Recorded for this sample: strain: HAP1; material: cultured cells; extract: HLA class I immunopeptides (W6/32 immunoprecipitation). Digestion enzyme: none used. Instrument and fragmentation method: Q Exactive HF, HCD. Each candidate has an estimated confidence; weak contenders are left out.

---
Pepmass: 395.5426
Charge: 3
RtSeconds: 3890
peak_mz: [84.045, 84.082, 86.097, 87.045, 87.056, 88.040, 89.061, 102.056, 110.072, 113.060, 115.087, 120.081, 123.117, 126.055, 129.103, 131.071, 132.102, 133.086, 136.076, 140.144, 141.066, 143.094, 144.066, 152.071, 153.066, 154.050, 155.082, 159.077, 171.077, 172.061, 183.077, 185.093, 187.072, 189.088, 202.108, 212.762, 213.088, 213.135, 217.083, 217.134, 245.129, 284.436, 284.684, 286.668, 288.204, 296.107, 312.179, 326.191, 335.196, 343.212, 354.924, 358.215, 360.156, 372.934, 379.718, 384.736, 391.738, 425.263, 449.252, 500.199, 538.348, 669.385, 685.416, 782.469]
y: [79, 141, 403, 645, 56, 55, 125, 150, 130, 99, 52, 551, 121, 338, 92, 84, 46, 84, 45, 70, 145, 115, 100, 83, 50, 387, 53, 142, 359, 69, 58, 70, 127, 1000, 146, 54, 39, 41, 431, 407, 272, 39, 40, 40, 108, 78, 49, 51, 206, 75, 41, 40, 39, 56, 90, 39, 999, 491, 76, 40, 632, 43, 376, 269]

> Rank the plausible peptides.
SEADPFLHRL
P(correct): 99%
Alternative assignments: none in contention

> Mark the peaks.
- Imm-E-H2O, 84.045
- Imm-L/I, 86.097
- Imm-D, 88.040
- Imm-E, 102.056
- Imm-H, 110.072
- Imm-F, 120.081
- y1, 132.102
- int. AD-CO, 159.077
- int. DP-CO, 185.093
- int. AD, 187.072
- a2, 189.088
- int. DP, 213.088
- y3++, 213.135
- b2, 217.083
- int. PF-CO, 217.134
- int. PF, 245.129
- y2, 288.204
- y5++, 343.212
- int. PFL, 358.215
- int. DPF, 360.156
- y6++, 391.738
- y3, 425.263
- y7++, 449.252
- b5, 500.199
- y4, 538.348
- y5, 685.416
- y6, 782.469

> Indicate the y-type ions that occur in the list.
y1, y2, y3, y4, y5, y6 and y7.